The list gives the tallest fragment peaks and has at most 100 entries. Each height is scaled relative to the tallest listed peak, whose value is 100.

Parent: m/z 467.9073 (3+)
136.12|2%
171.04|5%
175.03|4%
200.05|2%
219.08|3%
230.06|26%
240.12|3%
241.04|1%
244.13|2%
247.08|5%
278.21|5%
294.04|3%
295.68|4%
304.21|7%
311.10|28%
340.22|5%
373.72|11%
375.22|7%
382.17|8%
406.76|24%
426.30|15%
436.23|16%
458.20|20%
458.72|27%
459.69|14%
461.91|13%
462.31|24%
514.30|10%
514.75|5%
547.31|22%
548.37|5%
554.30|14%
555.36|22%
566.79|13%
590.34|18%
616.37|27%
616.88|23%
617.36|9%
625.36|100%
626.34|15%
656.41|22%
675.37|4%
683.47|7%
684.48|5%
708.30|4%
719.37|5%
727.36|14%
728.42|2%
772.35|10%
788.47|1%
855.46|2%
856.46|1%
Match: RAVVEQEQSAER
P(correct): 99%
Other candidates: none found
PTMs: none | Formula: C56H96N20O22 | Share of listed intensity explained: 20% | Bond coverage: 7 of 11 | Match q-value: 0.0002 | Source protein: 30S ribosomal protein S1 (BAE27_06585, A0A1E7YN56) | Position in protein: 180-191 | Protein's organism: Acidithiobacillus caldus | Stretches of unproven order: R1-V4, Q8-S9
Ions assigned:
| m/z | ion |
|---|---|
| 406.76 | b7++ |
| 555.36 | b5+ |
| 590.34 | y5+ |
| 426.30 | b4+ |
| 514.30 | b9++ |
| 304.21 | y2+ |
| 683.47 | b6+ |
| 375.22 | y3+ |
| 278.21 | b5++ |
| 719.37 | y6+ |
| 175.03 | y1+ |
| 295.68 | y5++ |

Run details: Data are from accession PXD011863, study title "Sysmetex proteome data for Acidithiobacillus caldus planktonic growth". Sample from Acidithiobacillus caldus. Sample details: material: planktonic cells. Peptides were generated by digestion with trypsin. The experiment used LTQ Orbitrap Elite as its mass spectrometer. Fragment m/z values are accurate only to about 0.5.